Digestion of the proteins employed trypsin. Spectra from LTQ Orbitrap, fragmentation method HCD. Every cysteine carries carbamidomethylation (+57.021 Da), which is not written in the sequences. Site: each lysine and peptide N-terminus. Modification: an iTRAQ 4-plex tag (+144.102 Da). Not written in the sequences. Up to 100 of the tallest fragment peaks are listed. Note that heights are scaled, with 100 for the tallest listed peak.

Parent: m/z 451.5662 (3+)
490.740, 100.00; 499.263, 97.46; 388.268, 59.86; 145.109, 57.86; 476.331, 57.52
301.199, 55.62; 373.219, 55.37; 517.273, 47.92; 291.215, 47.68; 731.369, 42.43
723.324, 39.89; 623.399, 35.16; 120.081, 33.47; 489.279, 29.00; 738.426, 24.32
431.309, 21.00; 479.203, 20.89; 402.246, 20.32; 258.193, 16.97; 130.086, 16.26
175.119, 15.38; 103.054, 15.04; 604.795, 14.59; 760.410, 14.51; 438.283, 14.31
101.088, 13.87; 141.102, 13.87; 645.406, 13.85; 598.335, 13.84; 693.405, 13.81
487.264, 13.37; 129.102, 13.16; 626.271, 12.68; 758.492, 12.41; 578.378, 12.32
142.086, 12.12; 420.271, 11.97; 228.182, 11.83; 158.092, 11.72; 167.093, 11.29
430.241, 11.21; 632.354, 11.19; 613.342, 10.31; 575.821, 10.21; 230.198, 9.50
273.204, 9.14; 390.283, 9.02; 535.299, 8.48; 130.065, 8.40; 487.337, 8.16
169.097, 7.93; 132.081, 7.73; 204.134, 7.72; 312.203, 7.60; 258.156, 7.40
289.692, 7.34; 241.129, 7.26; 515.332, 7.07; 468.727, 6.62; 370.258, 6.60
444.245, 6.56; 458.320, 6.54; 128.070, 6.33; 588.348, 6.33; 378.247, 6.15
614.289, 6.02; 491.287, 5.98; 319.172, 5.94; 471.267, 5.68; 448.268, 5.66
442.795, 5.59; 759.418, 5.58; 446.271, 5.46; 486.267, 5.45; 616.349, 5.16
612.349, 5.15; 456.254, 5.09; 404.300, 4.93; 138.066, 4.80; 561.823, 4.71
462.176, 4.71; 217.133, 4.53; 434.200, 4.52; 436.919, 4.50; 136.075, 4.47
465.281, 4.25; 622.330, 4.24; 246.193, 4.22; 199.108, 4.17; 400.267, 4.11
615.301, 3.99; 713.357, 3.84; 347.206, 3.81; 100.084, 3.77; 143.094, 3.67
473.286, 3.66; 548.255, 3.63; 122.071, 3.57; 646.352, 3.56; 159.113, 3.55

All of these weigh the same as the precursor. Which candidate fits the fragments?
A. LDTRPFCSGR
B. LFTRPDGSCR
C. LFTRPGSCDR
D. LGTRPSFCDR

The answer is A, LDTRPFCSGR.

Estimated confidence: 99%
Peak annotations:
| m/z | ion |
|---|---|
| 490.740 | y8++ |
| 145.109 | tag ion |
| 373.219 | b2 |
| 723.324 | y6 |
| 120.081 | immonium F |
| 479.203 | y4 |
| 258.193 | b1 |
| 175.119 | y1 |
| 626.271 | y5 |
| 158.092 | y1-NH3 |
| 613.342 | b4-NH3 |
| 230.198 | a1 |
| 319.172 | y3 |
| 446.271 | a3 |
| 456.254 | b3-H2O |
| 462.176 | y4-NH3 |
| 548.255 | y9++ |